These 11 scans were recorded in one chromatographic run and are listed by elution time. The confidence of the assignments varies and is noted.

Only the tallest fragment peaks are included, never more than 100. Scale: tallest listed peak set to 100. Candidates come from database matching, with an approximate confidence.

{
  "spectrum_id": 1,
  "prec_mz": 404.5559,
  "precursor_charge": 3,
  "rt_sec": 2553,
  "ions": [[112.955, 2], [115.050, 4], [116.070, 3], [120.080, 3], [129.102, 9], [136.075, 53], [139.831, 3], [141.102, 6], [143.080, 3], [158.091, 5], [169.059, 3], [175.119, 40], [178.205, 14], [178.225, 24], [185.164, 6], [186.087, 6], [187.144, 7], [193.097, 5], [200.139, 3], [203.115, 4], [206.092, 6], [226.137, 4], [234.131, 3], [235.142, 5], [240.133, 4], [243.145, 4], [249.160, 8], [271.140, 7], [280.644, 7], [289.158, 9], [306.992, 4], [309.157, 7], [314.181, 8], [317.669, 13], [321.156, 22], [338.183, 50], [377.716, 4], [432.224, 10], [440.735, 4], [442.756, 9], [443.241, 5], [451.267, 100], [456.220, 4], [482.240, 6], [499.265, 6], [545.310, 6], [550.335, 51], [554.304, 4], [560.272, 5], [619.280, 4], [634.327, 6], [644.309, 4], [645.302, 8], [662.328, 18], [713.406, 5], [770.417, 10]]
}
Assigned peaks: 175.12 y1 +R, 338.18 y2 +Y, 451.27 y3 +I, 226.14 y3 2+, 550.34 y4 +V, 713.41 y5 +Y, 770.42 y6 +G, 314.18 b2 +AK[+114.0429], 499.27 b4 +QG, 662.33 b5 +Y, 158.09 y1-NH3, 321.16 y2-NH3, 482.24 b4-NH3, 644.31 b5-H2O, 645.30 b5-NH3, 634.33 a5, 186.09 int. QG, 136.08 immonium Y
Peptide candidates:
1. AK[+114.0429]QGYVIYR | 0.99
Precursor mass error: +0.0 ppm
Backbone bonds with an ion: 7 of 8
Observed mass: 1210.646 Da
Residues the ladder does not order: A1-K2

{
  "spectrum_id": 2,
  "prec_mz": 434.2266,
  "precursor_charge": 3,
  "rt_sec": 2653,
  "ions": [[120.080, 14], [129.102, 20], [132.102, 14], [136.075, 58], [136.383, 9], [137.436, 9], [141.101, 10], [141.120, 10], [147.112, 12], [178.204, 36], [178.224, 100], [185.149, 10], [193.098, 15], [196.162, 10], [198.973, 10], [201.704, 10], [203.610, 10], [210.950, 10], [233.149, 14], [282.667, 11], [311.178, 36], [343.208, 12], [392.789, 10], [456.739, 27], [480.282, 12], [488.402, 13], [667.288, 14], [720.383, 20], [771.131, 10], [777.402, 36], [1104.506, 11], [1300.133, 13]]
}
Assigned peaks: 132.10 y1 +L, 233.15 y2 +T, 720.38 b5, 777.40 b6 +G, 136.08 immonium Y
Peptide candidates:
1. RK[+114.0429]SYAGYQTL | 0.90
Precursor mass error: +0.6 ppm
Backbone bonds with an ion: 4 of 9
Observed mass: 1299.658 Da
Residues the ladder does not order: R1-A5, Y7-Q8

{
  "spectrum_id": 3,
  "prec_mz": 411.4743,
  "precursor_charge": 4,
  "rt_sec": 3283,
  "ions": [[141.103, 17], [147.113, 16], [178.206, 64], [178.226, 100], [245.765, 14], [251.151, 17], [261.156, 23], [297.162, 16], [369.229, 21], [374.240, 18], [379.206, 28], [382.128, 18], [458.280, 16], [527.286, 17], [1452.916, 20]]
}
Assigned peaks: 147.11 y1 +K, 261.16 y2 +N, 374.24 y3 +L, 251.15 b2 +IH, 379.21 b3 +Q
Peptide candidates:
1. IHQFVEC[+57.0215]LK[+114.0429]LNK | 0.90
Precursor mass error: +1.2 ppm
Backbone bonds with an ion: 5 of 11
Observed mass: 1641.868 Da
Residues the ladder does not order: I1-H2, F4-K9

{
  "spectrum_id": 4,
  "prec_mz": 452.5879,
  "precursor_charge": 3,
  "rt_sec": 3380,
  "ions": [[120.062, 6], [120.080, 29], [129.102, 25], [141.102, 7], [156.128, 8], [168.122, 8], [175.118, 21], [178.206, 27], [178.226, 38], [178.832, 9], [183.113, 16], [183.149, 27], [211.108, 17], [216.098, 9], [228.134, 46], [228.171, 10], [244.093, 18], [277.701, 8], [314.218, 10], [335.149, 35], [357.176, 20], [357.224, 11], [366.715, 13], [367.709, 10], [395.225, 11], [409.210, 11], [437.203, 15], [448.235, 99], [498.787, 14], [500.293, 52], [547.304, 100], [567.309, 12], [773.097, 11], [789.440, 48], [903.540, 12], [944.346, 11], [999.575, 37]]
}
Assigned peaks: 175.12 y1 +R, 335.15 y2 +C[+57.0215], 448.24 y3 +L, 547.30 y4 +V, 789.44 y5 +K[+114.0429], 395.23 y5 2+, 999.58 y7 +PI, 500.29 y7 2+, 228.13 b2 +LN, 357.18 b3 +E, 567.31 b5 +PI, 211.11 b2-NH3, 437.20 b4-NH3, 216.10 int. NE-CO, 244.09 int. NE
Peptide candidates:
1. LNEPIK[+114.0429]VLC[+57.0215]R | 0.99
Precursor mass error: +2.0 ppm
Backbone bonds with an ion: 7 of 9
Observed mass: 1354.742 Da
Residues the ladder does not order: L1-N2, P4-I5

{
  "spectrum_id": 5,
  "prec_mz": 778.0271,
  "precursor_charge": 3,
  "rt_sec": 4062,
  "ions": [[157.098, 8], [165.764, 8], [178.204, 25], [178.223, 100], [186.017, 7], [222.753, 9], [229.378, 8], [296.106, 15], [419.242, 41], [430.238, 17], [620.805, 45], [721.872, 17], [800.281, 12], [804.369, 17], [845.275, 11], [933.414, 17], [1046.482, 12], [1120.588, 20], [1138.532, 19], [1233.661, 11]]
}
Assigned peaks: 430.24 y4, 804.37 y8, 933.41 y9 +E, 1046.48 y10 +L, 620.81 y12 2+ +PP, 157.10 a2
Peptide candidates:
1. SPWSNK[+114.0429]YDPPLEDGAMPSAR | 0.90
Precursor mass error: +0.2 ppm
Backbone bonds with an ion: 5 of 19
Observed mass: 2331.059 Da
Residues the ladder does not order: S1-D8, D13-M16, P17-R20

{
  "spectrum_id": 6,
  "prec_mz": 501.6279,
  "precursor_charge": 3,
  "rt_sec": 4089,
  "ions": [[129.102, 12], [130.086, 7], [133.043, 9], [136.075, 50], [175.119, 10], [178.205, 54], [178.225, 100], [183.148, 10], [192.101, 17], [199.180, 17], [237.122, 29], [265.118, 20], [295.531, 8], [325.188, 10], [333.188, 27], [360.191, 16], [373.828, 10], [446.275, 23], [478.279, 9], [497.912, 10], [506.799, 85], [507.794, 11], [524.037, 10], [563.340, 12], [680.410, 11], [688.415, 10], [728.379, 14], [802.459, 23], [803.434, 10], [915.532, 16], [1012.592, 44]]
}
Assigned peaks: 175.12 y1 +R, 333.19 y3 +SA, 446.28 y4 +I, 688.42 y5 +K[+114.0429], 802.46 y6 +N, 915.53 y7 +L, 1012.59 y8 +P, 506.80 y8 2+, 563.34 y9 2+ +I, 265.12 b2 +YT, 360.19 b3-H2O, 237.12 a2, 325.19 int. PLN, 680.41 int. PLNK[+114.0429]I, 136.08 immonium Y
Peptide candidates:
1. YTIIPLNK[+114.0429]ISAR | 0.99
Precursor mass error: +0.1 ppm
Backbone bonds with an ion: 9 of 11
Observed mass: 1501.862 Da
Residues the ladder does not order: Y1-T2, S10-A11

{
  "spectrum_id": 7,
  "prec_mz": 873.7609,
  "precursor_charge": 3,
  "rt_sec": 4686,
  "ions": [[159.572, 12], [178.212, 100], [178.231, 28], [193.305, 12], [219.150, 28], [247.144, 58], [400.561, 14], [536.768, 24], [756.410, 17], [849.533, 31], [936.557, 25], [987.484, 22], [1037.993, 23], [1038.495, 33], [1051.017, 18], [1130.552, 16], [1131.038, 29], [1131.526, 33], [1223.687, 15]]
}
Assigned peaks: 849.53 y6, 936.56 y7 +S, 1223.69 y9 +TW, 756.41 y12 2+ +SSN, 247.14 b2 +VF, 219.15 a2
Peptide candidates:
1. VFIWTC[+57.0215]DDASSNTWSPK[+114.0429]LLHK | 0.85
Precursor mass error: +0.8 ppm
Backbone bonds with an ion: 5 of 20
Observed mass: 2618.261 Da
Residues the ladder does not order: V1-F2, I3-A9, S10-N12, T13-W14, P16-K21

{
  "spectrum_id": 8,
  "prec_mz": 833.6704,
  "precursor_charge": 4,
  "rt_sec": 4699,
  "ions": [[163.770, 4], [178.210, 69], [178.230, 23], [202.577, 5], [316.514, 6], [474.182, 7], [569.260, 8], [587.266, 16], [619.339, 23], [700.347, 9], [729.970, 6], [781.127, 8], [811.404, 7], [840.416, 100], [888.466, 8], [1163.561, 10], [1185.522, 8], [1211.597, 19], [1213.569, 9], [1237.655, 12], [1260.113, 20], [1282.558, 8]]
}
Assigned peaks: 1237.66 y11, 619.34 y11 2+, 1211.60 y21 2+, 1260.11 y22 2+ +P, 840.42 y22 3+, 474.18 b5, 587.27 b6 +L, 700.35 b7 +I, 569.26 b6-H2O
Peptide candidates:
1. SGEEALIIPPDAVAVDC[+57.0215]K[+114.0429]DPDDVVPVGQRR | 0.60
Observed mass: 3330.652 Da

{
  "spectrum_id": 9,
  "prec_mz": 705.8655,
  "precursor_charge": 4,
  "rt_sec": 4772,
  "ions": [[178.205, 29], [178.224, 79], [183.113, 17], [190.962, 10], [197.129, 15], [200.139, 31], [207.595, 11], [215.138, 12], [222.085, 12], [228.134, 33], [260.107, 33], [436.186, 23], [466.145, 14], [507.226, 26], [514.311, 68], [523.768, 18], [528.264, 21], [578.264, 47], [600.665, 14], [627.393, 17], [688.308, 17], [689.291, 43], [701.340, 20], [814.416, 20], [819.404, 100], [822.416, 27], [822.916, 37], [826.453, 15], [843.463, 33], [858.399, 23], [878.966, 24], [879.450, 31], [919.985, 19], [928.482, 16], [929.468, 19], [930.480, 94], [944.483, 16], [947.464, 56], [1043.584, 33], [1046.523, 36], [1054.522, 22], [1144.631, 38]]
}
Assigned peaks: 436.19 y3 +C[+57.0215]EK, 507.23 y4 +A, 578.26 y5 +A, 819.40 y7 +LQ, 947.46 y8 +Q, 1046.52 y9 +V, 523.77 y9 2+, 930.48 y15 2+, 228.13 b2 +QV, 688.31 y6-H2O, 689.29 y6-NH3, 929.47 y8-H2O, 944.48 b8-NH3, 822.42 b13-H2O 2+, 822.92 b13-NH3 2+, 878.97 b14-H2O 2+, 879.45 b14-NH3 2+, 928.48 b15-H2O 2+, 200.14 a2, 260.11 int. MQ
Peptide candidates:
1. QVYVDKVEK[+114.0429]MQQALVQLQAAC[+57.0215]EK | 0.60
2. QVYVDK[+114.0429]VEKMQQALVQLQAAC[+57.0215]EK | 0.30
The peaks do not settle the modification site.
Observed mass: 2819.433 Da

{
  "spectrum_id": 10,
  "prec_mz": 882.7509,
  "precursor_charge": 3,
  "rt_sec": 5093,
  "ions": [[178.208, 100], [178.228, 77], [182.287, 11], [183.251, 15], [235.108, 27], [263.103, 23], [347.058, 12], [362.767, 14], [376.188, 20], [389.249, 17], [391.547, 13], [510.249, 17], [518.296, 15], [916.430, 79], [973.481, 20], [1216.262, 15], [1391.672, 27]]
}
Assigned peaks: 389.25 y2 +K[+114.0429]K, 518.30 y3 +E, 1391.67 y11, 916.43 y15 2+, 263.10 b2 +DF, 376.19 b3 +I, 235.11 a2
Peptide candidates:
1. DFIYYLPDNNPMTSSLEQEK[+114.0429]K | 0.85
Precursor mass error: -0.4 ppm
Backbone bonds with an ion: 6 of 20
Observed mass: 2645.231 Da
Residues the ladder does not order: D1-F2, Y4-L6, P7-N10, P11-Q18, K20-K21

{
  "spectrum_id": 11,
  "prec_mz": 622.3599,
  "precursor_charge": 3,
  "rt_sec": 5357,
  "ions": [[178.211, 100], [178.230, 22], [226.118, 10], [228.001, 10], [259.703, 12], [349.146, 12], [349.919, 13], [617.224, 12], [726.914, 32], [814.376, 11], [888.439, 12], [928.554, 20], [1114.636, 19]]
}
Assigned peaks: 928.55 y7, 1114.64 y8 +W, 726.91 y11 2+ +PQL
Peptide candidates:
1. VALEPQLWELGK[+114.0429]VLR | 0.60
Observed mass: 1864.058 Da

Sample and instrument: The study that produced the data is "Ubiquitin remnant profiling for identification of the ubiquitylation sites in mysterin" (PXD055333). Material from Homo sapiens was analysed. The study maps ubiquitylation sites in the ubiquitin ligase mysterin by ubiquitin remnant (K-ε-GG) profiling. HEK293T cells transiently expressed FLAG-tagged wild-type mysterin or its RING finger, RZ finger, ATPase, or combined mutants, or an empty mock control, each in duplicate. Sample details: strain: HEK293T; material: cells; extract: K-ε-GG ubiquitin remnant peptide enrichment. Proteolytic enzyme: trypsin. Spectra were acquired by HCD fragmentation; the instrument was Orbitrap Fusion Lumos.